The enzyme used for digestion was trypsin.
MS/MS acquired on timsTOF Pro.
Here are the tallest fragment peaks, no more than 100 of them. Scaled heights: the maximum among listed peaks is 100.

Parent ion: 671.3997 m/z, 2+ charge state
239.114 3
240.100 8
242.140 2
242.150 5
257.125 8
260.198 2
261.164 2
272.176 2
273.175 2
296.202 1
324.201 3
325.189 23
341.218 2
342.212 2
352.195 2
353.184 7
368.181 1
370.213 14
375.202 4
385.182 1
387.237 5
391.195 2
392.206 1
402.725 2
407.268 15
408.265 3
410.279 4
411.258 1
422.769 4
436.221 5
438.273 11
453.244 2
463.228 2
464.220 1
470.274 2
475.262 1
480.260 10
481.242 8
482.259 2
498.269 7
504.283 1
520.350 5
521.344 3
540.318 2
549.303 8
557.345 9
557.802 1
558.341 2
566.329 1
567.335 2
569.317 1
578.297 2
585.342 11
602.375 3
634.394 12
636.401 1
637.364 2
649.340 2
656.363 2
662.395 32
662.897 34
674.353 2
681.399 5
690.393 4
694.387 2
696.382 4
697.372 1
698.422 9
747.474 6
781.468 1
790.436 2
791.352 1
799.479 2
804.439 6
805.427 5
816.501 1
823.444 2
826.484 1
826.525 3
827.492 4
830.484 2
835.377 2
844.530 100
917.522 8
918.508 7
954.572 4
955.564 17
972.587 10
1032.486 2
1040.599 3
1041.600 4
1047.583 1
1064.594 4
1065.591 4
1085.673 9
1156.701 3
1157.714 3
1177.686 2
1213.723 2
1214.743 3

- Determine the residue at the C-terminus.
  Lysine, K.

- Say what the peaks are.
  - 239.11: b(3)-H2O
- 240.10: b(3)-NH3
- 242.15: internal-LQ
- 257.13: b(3)
- 260.20: y(2)
- 325.19: internal-PLN
- 341.22: internal-LNI
- 342.21: a(4)
- 352.20: b(4)-H2O
- 353.18: b(4)-NH3
- 370.21: b(4)
- 375.20: internal-NIF
- 407.27: y(3)
- 422.77: y(7) 2+
- 438.27: internal-PLNI
- 453.24: internal-QPLN
- 470.27: a(5)
- 480.26: b(5)-H2O
- 481.24: b(5)-NH3
- 498.27: b(5)
- 520.35: y(4)
- 578.30: b(6)-NH3
- 585.34: internal-PLNIF
- 634.39: y(5)
- 662.40: p-H2O 2+
- 662.90: p-NH3 2+
- 690.39: b(7)-H2O
- 698.42: internal-PLNIFL
- 747.47: y(6)
- 804.44: b(8)-H2O
- 805.43: b(8)-NH3
- 827.49: y(7)-NH3
- 844.53: y(7)
- 917.52: b(9)-H2O
- 918.51: b(9)-NH3
- 955.56: y(8)-NH3
- 972.59: y(8)
- 1064.59: b(10)-H2O
- 1065.59: b(10)-NH3
- 1085.67: y(9)
- 1156.70: y(10)
- 1157.71: y(10) isotope
- 1177.69: b(11)-H2O
- 1213.72: y(11)

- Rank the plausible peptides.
  QGALQPLNIFLK (near certain, 99%)